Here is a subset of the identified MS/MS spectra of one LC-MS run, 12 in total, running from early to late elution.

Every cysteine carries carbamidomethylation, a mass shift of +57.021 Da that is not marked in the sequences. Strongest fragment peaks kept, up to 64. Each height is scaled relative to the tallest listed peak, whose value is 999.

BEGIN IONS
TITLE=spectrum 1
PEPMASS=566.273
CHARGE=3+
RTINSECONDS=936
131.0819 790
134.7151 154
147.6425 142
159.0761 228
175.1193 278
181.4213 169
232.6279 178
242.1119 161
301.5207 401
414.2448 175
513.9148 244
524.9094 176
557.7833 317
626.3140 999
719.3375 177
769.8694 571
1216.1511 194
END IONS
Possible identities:
- SATADHAEERTNPAAR [90%]
Marked peaks: 131.0819 -> a2, 159.0761 -> b2, 175.1193 -> y1, 242.1119 -> b3-H2O, 414.2448 -> y4, 557.7833 -> y10^2+, 626.3140 -> y11^2+, 719.3375 -> y13^2+, 769.8694 -> y14^2+

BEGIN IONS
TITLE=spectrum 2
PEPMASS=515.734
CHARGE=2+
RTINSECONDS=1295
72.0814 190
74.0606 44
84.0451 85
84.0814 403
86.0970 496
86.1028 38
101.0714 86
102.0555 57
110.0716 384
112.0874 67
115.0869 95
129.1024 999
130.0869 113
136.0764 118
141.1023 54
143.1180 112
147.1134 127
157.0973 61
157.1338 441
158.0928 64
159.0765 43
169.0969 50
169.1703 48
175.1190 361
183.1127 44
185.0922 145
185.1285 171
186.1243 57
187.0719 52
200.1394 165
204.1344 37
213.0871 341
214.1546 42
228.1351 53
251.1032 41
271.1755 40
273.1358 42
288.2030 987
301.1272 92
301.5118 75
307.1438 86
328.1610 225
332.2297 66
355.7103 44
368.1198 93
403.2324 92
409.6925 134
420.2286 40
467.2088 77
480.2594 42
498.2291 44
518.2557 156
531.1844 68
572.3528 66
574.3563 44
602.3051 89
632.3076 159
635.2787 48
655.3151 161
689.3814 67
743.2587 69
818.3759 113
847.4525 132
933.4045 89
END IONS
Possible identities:
- PDYHDDLR [99%]
Marked peaks: 86.0970 -> imm L/I, 110.0716 -> imm H, 112.0874 -> imm R-NH3, 136.0764 -> imm Y, 158.0928 -> y1-NH3, 175.1190 -> y1, 185.0922 -> a2, 213.0871 -> b2, 271.1755 -> y2-NH3, 273.1358 -> YH-CO internal, 288.2030 -> y2, 301.1272 -> YH internal, 328.1610 -> y5^2+, 368.1198 -> HDD internal, 403.2324 -> y3, 409.6925 -> y6^2+, 467.2088 -> y7^2+, 518.2557 -> y4, 531.1844 -> DYHD internal, 655.3151 -> y5, 743.2587 -> b6, 818.3759 -> y6, 933.4045 -> y7

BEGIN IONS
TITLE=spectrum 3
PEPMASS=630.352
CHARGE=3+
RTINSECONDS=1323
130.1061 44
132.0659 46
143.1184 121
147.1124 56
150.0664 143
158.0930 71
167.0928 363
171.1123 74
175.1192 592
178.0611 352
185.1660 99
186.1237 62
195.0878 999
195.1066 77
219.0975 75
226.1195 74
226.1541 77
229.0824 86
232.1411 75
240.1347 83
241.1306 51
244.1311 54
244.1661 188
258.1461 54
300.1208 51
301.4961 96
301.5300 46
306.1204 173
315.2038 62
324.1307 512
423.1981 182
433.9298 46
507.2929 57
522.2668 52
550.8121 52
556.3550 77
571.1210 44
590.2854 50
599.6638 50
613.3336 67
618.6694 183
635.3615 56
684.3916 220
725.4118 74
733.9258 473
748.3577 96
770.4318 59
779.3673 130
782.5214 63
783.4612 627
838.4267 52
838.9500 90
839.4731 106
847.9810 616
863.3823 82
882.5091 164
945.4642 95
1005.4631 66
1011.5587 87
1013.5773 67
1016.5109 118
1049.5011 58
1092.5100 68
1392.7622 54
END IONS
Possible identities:
- GHEVVVTREPGATPVGKR [90%]
Marked peaks: 158.0930 -> y1-NH3, 167.0928 -> a2, 175.1192 -> y1, 186.1237 -> GK internal, 195.0878 -> b2, 226.1195 -> PGA internal, 306.1204 -> b3-H2O, 324.1307 -> b3, 423.1981 -> b4, 522.2668 -> b5, 556.3550 -> y5, 684.3916 -> y13^2+, 725.4118 -> y14-NH3^2+, 733.9258 -> y14^2+, 783.4612 -> y15^2+, 839.4731 -> y16-NH3^2+, 847.9810 -> y16^2+, 882.5091 -> y9, 1011.5587 -> y10

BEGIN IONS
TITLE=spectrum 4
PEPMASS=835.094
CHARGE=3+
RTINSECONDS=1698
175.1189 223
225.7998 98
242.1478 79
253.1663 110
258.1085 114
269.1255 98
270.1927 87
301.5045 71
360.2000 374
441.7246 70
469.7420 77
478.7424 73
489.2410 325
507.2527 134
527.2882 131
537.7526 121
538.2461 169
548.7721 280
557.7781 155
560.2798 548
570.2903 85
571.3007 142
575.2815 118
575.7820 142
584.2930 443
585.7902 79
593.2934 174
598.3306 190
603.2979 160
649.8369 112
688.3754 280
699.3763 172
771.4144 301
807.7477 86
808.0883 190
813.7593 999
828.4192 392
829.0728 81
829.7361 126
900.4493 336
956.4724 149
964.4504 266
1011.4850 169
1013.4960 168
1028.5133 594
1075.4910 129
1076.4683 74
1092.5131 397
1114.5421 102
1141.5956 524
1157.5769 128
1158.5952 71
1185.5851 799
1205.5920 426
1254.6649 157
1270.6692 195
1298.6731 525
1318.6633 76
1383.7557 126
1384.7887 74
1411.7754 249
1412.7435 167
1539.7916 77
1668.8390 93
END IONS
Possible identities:
- LRQEATEQGTAIIQEM(+15.99)KAEGQR [99%]
Marked peaks: 175.1189 -> y1, 242.1478 -> IQ internal, 253.1663 -> b2-NH3, 258.1085 -> QE internal, 270.1927 -> b2, 360.2000 -> y3, 469.7420 -> b8-H2O^2+, 478.7424 -> b8^2+, 489.2410 -> y4, 507.2527 -> b9^2+, 527.2882 -> b4, 537.7526 -> y9-H2O^2+, 538.2461 -> y9-NH3^2+, 548.7721 -> b10-H2O^2+, 557.7781 -> b10^2+, 560.2798 -> y5, 571.3007 -> y10-CH4SO^2+, 584.2930 -> b11-H2O^2+, 593.2934 -> b11^2+, 598.3306 -> b5, 603.2979 -> y10^2+, 649.8369 -> b12^2+, 688.3754 -> y6, 699.3763 -> b6, 771.4144 -> y7-CH4SO, 813.7593 -> parent-CH4SO^3+, 828.4192 -> b7, 829.0728 -> parent-H2O^3+, 900.4493 -> y8-CH4SO, 956.4724 -> b8, 964.4504 -> y8, 1013.4960 -> b9, 1028.5133 -> y9-CH4SO, 1075.4910 -> y9-NH3, 1092.5131 -> y9, 1114.5421 -> b10, 1141.5956 -> y10-CH4SO, 1185.5851 -> b11, 1205.5920 -> y10, 1270.6692 -> a12, 1298.6731 -> b12, 1318.6633 -> y11, 1383.7557 -> a13, 1411.7754 -> b13, 1539.7916 -> b14, 1668.8390 -> b15

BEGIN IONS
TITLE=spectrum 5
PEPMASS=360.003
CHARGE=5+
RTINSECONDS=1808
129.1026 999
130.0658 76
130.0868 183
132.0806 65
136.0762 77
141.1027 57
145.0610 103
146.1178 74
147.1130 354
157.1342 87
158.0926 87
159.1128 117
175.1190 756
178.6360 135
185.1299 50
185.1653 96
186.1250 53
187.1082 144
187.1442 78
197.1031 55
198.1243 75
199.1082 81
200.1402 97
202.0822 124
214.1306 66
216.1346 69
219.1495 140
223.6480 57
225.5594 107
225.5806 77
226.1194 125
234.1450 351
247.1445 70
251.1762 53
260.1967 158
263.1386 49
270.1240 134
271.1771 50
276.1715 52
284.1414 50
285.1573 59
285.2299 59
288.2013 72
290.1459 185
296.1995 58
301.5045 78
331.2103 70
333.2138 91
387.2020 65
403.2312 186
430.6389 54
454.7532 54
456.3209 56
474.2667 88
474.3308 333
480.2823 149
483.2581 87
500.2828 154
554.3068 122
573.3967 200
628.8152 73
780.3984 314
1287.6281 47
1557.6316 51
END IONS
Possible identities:
- AKAIGVSNFKPEHLER [90%]
Marked peaks: 158.0926 -> y1-NH3, 175.1190 -> y1, 200.1402 -> b2, 271.1771 -> b3, 454.7532 -> y7^2+, 500.2828 -> b10-NH3^2+, 554.3068 -> y4, 780.3984 -> y6

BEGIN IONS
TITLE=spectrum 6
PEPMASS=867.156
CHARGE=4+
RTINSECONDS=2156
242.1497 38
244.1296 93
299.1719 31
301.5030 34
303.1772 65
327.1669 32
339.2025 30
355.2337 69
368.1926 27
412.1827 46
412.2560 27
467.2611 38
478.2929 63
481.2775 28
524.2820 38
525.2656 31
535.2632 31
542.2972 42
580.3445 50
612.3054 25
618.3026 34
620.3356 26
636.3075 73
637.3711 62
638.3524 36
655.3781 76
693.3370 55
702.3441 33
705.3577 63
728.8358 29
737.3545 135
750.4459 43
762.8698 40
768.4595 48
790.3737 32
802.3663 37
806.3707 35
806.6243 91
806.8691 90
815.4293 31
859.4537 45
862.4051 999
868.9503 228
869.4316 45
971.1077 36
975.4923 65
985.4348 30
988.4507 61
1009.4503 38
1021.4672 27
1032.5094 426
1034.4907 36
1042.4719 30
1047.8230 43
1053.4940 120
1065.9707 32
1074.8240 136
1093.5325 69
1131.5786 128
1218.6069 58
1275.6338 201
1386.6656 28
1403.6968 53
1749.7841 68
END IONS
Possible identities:
- DKPVDGSRPTPADSSGYFDHTPQNVGM(+15.99)DFRR [90%]
Marked peaks: 244.1296 -> b2, 478.2929 -> y3, 612.3054 -> b6, 618.3026 -> y10^2+, 705.3577 -> y12-CH4SO^2+, 728.8358 -> y12-NH3^2+, 737.3545 -> y12^2+, 806.3707 -> y29^4+, 806.6243 -> y29^4+ M+1, 806.8691 -> y29^4+ M+2, 971.1077 -> y26^3+, 988.4507 -> b19-NH3^2+, 1009.4503 -> y27^3+, 1042.4719 -> y28^3+, 1074.8240 -> y29^3+

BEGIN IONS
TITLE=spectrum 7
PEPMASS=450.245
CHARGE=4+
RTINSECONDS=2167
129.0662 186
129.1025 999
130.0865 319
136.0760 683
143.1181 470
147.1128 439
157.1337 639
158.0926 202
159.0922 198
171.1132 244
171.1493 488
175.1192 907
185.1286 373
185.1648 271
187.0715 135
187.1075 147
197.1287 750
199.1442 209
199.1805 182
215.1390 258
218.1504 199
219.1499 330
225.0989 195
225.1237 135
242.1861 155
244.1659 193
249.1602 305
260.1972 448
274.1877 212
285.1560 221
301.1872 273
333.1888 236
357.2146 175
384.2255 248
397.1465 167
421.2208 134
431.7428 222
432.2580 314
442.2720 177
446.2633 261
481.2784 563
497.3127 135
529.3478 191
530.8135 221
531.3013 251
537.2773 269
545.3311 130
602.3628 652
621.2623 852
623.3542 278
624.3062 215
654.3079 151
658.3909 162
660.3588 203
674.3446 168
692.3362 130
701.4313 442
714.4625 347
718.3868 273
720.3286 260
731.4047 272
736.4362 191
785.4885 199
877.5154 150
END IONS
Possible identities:
- EISHGDVVVIRYEGPK [90%]
Marked peaks: 129.1025 -> y1-H2O, 130.0865 -> y1-NH3, 136.0760 -> imm Y, 147.1128 -> y1, 215.1390 -> a2, 225.1237 -> b2-H2O, 244.1659 -> y2, 301.1872 -> y3, 397.1465 -> SHGD internal, 431.7428 -> y7^2+, 481.2784 -> y8^2+, 530.8135 -> y9^2+, 621.2623 -> b6-H2O, 720.3286 -> b7-H2O

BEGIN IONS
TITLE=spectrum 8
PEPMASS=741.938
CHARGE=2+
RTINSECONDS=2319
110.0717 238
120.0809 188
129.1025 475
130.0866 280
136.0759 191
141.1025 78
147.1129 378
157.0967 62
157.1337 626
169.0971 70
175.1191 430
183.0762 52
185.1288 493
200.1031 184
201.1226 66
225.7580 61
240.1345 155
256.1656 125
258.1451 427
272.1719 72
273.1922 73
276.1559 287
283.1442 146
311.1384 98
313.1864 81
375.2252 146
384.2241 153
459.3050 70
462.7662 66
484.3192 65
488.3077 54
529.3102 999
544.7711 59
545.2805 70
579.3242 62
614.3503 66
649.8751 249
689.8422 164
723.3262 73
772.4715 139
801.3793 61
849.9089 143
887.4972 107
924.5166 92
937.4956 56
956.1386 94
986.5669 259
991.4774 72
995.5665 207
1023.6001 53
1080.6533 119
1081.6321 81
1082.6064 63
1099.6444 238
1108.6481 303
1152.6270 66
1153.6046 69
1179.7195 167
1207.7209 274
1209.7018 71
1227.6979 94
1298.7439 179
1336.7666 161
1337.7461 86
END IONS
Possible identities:
- AIAQIVDRGALVEK [99%]
Marked peaks: 129.1025 -> y1-H2O, 130.0866 -> y1-NH3, 147.1129 -> y1, 157.1337 -> a2, 185.1288 -> b2, 200.1031 -> AQ internal, 256.1656 -> b3, 258.1451 -> y2-H2O, 276.1559 -> y2, 313.1864 -> IAQ internal, 375.2252 -> y3, 384.2241 -> b4, 462.7662 -> b9^2+, 488.3077 -> y4, 614.3503 -> y11^2+, 649.8751 -> y12^2+, 772.4715 -> y7, 887.4972 -> y8, 924.5166 -> b9, 986.5669 -> y9, 995.5665 -> b10, 1080.6533 -> a11, 1081.6321 -> y10-H2O, 1082.6064 -> y10-NH3, 1099.6444 -> y10, 1108.6481 -> b11, 1179.7195 -> a12, 1207.7209 -> b12, 1209.7018 -> y11-H2O, 1227.6979 -> y11, 1298.7439 -> y12, 1336.7666 -> b13

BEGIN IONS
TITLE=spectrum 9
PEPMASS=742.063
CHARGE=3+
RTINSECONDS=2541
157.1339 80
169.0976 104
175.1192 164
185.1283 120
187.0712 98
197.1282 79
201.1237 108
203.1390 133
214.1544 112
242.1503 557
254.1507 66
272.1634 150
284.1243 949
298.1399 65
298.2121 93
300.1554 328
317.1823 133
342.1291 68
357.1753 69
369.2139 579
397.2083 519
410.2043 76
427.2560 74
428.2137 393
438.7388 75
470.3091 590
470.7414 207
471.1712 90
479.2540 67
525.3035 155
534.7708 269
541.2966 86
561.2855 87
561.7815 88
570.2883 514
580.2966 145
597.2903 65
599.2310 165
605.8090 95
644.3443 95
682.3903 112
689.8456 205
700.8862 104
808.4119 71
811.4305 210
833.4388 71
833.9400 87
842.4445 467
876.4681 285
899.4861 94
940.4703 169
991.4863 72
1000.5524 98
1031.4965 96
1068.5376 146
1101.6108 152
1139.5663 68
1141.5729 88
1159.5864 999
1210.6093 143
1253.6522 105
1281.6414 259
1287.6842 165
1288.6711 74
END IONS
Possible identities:
- ADIQIPADIKPADGRFGAGPSK [90%]
Marked peaks: 187.0712 -> b2, 272.1634 -> a3, 284.1243 -> PAD internal, 300.1554 -> b3, 357.1753 -> DIQ internal, 397.2083 -> IPAD internal, 410.2043 -> b4-H2O, 428.2137 -> b4, 438.7388 -> y9^2+, 525.3035 -> PADIK internal, 541.2966 -> b5, 580.2966 -> y12^2+, 644.3443 -> y13^2+, 700.8862 -> y14^2+, 833.4388 -> y17-H2O^2+, 833.9400 -> y17-H2O^2+ M+1, 842.4445 -> y17^2+, 876.4681 -> y9, 1141.5729 -> y12-H2O, 1159.5864 -> y12, 1287.6842 -> y13

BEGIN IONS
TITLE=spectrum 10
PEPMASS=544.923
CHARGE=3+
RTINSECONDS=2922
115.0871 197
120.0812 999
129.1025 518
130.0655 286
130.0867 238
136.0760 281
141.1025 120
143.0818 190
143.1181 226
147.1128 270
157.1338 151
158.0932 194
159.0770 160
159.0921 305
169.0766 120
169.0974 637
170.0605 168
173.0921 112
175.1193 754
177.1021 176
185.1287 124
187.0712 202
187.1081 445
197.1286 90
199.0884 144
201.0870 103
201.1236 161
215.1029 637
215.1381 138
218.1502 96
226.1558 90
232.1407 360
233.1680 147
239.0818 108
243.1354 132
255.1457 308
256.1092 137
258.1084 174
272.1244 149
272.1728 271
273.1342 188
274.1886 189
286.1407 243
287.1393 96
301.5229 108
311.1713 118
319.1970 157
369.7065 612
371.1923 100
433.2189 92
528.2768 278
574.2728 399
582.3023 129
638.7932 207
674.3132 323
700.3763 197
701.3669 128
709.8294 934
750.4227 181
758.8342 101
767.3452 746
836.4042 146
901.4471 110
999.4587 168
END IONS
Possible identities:
- VDAAEMYDRYFPR [99%]
Marked peaks: 115.0871 -> AA-CO internal, 120.0812 -> imm F, 136.0760 -> imm Y, 143.0818 -> AA internal, 158.0932 -> y1-NH3, 159.0770 -> DA-CO internal, 173.0921 -> AE-CO internal, 175.1193 -> y1, 187.0712 -> DA internal, 187.1081 -> a2, 201.0870 -> AE internal, 215.1029 -> b2, 255.1457 -> y2-NH3, 258.1084 -> DAA internal, 272.1244 -> AAE internal, 272.1728 -> y2, 286.1407 -> b3, 369.7065 -> y5^2+, 574.2728 -> y8^2+, 582.3023 -> y4, 638.7932 -> y9^2+, 674.3132 -> y10^2+, 709.8294 -> y11^2+, 758.8342 -> y12-NH3^2+, 767.3452 -> y12^2+, 836.4042 -> y6-NH3

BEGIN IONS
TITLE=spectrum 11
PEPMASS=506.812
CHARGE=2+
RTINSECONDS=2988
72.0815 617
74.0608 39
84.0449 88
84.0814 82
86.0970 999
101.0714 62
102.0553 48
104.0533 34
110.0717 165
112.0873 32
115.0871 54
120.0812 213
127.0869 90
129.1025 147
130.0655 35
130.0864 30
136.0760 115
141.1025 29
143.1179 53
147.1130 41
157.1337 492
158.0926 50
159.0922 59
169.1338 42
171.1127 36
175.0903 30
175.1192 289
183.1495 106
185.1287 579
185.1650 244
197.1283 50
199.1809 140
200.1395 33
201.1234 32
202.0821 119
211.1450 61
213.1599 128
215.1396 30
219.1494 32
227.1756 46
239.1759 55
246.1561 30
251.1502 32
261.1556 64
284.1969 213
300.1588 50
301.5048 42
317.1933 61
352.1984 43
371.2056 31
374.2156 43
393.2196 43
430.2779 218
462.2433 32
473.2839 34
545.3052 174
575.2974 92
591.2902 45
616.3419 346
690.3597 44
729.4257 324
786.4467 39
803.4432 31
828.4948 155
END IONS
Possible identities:
- ALVLADLAAR [99%]
Marked peaks: 72.0815 -> imm V, 86.0970 -> imm L/I, 112.0873 -> imm R-NH3, 157.1337 -> a2, 158.0926 -> y1-NH3, 175.1192 -> y1, 185.1287 -> b2, 185.1650 -> LV-CO internal, 213.1599 -> LV internal, 246.1561 -> y2, 284.1969 -> b3, 300.1588 -> y6-NH3^2+, 317.1933 -> y3, 430.2779 -> y4, 545.3052 -> y5, 616.3419 -> y6, 729.4257 -> y7, 828.4948 -> y8

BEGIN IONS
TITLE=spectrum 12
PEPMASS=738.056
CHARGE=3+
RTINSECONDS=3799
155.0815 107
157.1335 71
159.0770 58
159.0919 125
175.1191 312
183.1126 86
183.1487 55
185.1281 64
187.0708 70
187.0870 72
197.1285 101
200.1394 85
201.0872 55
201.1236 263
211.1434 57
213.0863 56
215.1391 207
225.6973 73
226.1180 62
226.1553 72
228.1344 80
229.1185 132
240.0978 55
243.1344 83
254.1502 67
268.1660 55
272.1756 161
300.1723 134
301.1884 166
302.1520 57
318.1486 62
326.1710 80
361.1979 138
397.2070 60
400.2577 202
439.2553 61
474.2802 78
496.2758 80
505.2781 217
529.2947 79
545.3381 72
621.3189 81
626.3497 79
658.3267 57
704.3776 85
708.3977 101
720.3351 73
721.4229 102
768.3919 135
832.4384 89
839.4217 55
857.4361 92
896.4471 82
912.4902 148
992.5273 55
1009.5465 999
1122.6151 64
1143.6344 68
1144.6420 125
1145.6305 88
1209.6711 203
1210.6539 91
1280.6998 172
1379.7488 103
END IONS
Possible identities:
- LWDGTLM(+15.99)VASIPGFYEIKR [99%]
Marked peaks: 155.0815 -> PG internal, 159.0770 -> GT internal, 159.0919 -> imm W, 175.1191 -> y1, 183.1126 -> SI-H2O internal, 183.1487 -> IP-CO internal, 197.1285 -> TL-H2O internal, 200.1394 -> y3-NH3^2+, 201.1236 -> SI internal, 211.1434 -> IP internal, 215.1391 -> TL internal, 243.1344 -> EI internal, 268.1660 -> IPG internal, 272.1756 -> a2, 300.1723 -> b2, 302.1520 -> PGF internal, 318.1486 -> M(+15.99)VA internal, 496.2758 -> y8-H2O^2+, 505.2781 -> y8^2+, 545.3381 -> y4, 708.3977 -> y5, 912.4902 -> y7, 992.5273 -> y8-NH3, 1009.5465 -> y8, 1122.6151 -> y9, 1209.6711 -> y10, 1280.6998 -> y11, 1379.7488 -> y12

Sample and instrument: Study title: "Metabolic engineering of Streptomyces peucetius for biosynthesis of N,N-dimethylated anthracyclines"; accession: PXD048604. Sample origin: Streptomyces peucetius subsp. caesius. The digesting enzyme was trypsin. The fragmentation method was HCD, and the measurements were made on Q Exactive HF.